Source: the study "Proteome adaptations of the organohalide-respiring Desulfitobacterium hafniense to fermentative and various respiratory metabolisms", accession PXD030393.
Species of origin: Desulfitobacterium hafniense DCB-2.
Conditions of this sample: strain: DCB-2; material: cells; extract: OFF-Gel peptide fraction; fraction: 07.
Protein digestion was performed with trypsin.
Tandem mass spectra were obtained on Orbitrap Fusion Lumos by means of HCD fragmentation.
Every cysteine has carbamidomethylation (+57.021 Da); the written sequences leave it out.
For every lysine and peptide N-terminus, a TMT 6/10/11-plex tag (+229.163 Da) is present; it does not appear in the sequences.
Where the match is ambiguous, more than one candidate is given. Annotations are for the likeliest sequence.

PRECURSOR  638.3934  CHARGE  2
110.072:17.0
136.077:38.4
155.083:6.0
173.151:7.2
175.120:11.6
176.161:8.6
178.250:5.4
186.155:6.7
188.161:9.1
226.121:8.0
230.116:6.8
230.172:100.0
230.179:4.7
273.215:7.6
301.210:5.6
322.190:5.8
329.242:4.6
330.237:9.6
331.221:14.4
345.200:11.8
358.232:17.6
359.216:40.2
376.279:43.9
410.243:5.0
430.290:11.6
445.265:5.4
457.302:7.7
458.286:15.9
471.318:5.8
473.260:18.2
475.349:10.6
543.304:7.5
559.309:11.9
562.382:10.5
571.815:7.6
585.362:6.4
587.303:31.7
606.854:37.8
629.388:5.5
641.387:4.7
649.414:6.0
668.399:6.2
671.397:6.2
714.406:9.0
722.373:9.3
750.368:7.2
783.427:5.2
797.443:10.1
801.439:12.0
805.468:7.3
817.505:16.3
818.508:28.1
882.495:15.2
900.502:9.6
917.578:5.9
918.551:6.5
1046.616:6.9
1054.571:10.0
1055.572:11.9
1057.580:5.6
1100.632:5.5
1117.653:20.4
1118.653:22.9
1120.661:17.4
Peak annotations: y1 +K 376.28; y2 +V 475.35; y3 +S 562.38; y5 +NE 805.47; y6 +L 918.55; b1 +Q 358.23; b2 +L 471.32; b3 +N 585.36; b4 +E 714.41; b5 +S 801.44; b6 +V 900.50; b5-18 783.43; b6-18 882.50; a1 330.24; prec-18^2 629.39; tag ion 230.17
Call: QLNESVK
Est. probability: 0.99
Other candidates: n/a
Modifications: only the fixed ones; Molecular formula: C50[13C]8H100N12[15N]2O17; Calculated mass: 1274.7600 Da; Precursor mass error: +9.6 ppm; Backbone bonds with an ion: 6 of 6; Precursor neutral mass: 1274.772 Da; Residues the ladder does not order: none